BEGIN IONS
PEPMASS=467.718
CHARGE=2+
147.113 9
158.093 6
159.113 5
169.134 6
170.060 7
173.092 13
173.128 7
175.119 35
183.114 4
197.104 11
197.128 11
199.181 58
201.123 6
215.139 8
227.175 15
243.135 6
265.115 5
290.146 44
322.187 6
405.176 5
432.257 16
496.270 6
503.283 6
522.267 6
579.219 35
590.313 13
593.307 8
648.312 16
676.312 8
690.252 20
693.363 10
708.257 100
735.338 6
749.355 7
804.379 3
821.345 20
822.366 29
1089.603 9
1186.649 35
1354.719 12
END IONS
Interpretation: LLECADDR
P(correct): 99%
Modified residues: none
Calculated monoisotopic mass: 933.4226 Da
Matched intensity: 55%
Measured neutral mass: 933.421 Da
Assigned peaks: y1-17 158.09, y1 175.12, a2 199.18, internal LE-28 215.14, b2 227.18, internal LE 243.14, y2 290.15, y3 405.18, y5 579.22, y6-18 690.25, y6 708.26, y7 821.35

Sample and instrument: Derived from Homo sapiens. Sample details: strain: LS174T; material: colon epithelial cell line. The digest was prepared with trypsin. The spectra were recorded on Q Exactive. Multiply charged fragments may be listed at their singly charged m/z, since the data were charge-deconvoluted.